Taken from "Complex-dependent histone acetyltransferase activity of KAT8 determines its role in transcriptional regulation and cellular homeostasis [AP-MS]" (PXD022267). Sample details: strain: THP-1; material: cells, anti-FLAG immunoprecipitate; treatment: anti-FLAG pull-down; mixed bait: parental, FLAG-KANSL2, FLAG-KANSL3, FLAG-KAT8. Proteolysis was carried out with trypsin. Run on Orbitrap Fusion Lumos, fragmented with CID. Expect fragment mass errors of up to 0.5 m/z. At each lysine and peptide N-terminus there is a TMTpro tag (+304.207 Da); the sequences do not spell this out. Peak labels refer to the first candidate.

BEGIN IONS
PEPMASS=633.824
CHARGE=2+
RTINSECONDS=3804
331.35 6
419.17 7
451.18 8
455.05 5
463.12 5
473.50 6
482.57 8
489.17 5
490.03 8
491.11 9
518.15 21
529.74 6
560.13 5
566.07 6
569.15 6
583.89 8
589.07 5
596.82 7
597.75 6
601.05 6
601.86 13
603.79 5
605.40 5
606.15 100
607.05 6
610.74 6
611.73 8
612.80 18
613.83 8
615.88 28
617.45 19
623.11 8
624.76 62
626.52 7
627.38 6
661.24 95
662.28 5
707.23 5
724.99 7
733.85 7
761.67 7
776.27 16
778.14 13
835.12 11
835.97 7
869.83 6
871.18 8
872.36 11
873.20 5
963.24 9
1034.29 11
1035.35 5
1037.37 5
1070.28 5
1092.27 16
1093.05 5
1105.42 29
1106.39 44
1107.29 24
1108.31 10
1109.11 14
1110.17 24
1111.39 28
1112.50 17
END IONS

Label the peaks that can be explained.
463.12 (a(1)) | 489.17 (y(4)) | 491.11 (b(1)) | 560.13 (y(5)) | 606.15 (b(2)) | 607.05 (b(2) iso1) | 624.76 (precursor-H2O(2+)) | 661.24 (y(6)) | 662.28 (y(6) iso1) | 707.23 (b(3)) | 776.27 (y(7)) | 778.14 (b(4)) | 835.12 (b(5)) | 835.97 (b(5) iso1) | 963.24 (b(6)) | 1092.27 (b(7))

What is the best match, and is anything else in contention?
WDTAGQER (prob. 0.99)

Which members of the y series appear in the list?
y4, y5, y6 and y7.

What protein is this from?
EF-hand calcium-binding domain-containing protein 4B (CRACR2A, Q9BSW2), residues 599 to 606; the same sequence is also encoded elsewhere (other genes: 50).

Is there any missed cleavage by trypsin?
Missed sites: 0.

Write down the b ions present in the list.
b1, b2, b3, b4, b5, b6 and b7.